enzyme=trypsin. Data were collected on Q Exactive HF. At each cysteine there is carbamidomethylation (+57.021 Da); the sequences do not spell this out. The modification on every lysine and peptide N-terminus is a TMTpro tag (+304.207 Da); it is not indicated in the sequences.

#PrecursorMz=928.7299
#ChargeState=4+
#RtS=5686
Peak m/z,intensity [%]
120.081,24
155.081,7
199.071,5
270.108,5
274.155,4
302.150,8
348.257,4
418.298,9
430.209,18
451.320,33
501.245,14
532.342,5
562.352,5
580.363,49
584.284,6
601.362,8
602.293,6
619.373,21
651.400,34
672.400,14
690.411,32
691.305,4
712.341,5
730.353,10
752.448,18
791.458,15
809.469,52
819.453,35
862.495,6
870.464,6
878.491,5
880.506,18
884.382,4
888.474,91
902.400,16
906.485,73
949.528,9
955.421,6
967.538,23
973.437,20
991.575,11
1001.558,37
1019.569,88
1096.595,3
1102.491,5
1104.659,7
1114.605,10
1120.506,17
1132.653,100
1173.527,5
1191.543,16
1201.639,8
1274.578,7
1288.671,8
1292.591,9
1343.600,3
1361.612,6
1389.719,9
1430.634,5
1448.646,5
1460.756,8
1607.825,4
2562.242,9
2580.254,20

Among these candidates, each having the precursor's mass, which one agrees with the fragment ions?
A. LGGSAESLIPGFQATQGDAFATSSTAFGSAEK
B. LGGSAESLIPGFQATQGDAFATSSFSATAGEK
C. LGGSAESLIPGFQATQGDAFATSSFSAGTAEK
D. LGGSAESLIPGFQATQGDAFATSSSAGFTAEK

Answer: C, LGGSAESLIPGFQATQGDAFATSSFSAGTAEK.

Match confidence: very strong
Marked peaks: y1+ = 451.320 | y2+ = 580.363 | y3+ = 651.400 | y4+ = 752.448 | y5+ = 809.469 | y6+ = 880.506 | y7+ = 967.538 | y8+ = 1114.605 | y9+ = 1201.639 | y10+ = 1288.671 | y11+ = 1389.719 | y12+ = 1460.756 | y13+ = 1607.825 | y23+ = 2580.254 | b1+ = 418.298 | b3+ = 532.342 | b4+ = 619.373 | b5+ = 690.411 | b6+ = 819.453 | b7+ = 906.485 | b8+ = 1019.569 | b9+ = 1132.653 | y2-H2O+ = 562.352 | y5-H2O+ = 791.458 | y6-H2O+ = 862.495 | y7-H2O+ = 949.528 | y8-H2O+ = 1096.595 | y23-H2O+ = 2562.242 | b4-H2O+ = 601.362 | b5-H2O+ = 672.400 | b7-H2O+ = 888.474 | b8-H2O+ = 1001.558 | a7+ = 878.491 | a8+ = 991.575 | a9+ = 1104.659 | int. PG = 155.081 | int. PGF = 302.150 | int. PGFQ = 430.209 | int. PGFQA = 501.245 | int. PGFQAT = 602.293 | immonium F = 120.081